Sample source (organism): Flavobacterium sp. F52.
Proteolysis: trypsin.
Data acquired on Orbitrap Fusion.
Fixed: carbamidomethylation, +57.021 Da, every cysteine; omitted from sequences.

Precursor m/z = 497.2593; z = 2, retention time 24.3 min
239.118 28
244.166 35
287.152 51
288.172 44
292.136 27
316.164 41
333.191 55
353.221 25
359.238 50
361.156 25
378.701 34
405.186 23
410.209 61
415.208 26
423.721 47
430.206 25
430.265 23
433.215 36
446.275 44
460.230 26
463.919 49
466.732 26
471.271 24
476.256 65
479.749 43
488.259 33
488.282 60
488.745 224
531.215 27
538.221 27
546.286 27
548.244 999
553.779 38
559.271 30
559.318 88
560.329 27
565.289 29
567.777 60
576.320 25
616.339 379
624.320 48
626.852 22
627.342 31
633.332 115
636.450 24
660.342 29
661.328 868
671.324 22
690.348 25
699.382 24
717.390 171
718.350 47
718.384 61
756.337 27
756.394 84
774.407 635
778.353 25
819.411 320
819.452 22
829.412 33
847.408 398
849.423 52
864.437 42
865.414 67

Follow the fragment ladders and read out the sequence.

The 2+ precursor ion, m/z 497.2593, has neutral mass 992.504 Da.

The y ions, taken from the C-terminus, build up from water plus a proton (19.018):
y2 333.191: +314.173 = perhaps K + W (order unknown)
y3 446.275: +113.084 = L/I
y5 690.348: +244.073 = perhaps D + E, or M(+15.99) + P (order unknown)
Between the last y ion and the whole peptide (MH+): 303.16 = perhaps F + R (order unknown)

b ions read from the N-terminal end; the starting point is a proton (1.007):
b? 433.215: +432.208 = an open gap
b? 548.244: +115.029 = D
b? 661.328: +113.084 = L/I
b? 847.408: +186.080 = W
Last b -> MH+ - H2O (whole peptide): 128.09 = K

Joining the ladders at b 433.215 and y 690.348: 129.04 = E

These steps get as far as [gap 303.16]EDLWK, leaving the gaps open. Each L may be isoleucine.

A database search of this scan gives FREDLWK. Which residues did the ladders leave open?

FR accounts for the 303.16 gap (calc. 303.170).
Total: 992.508 Da calculated, 992.504 Da from the precursor.

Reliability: near certain
Fragment matches:
m/z 287.152: b2-NH3
m/z 316.164: y2-NH3
m/z 333.191: y2
m/z 415.208: b3-H2O
m/z 423.721: y6^2+
m/z 433.215: b3
m/z 446.275: y3
m/z 488.259: precursor-H2O^2+
m/z 488.745: precursor-NH3^2+
m/z 531.215: b4-NH3
m/z 548.244: b4
m/z 633.332: a5
m/z 661.328: b5
m/z 690.348: y5
m/z 819.411: a6
m/z 847.408: b6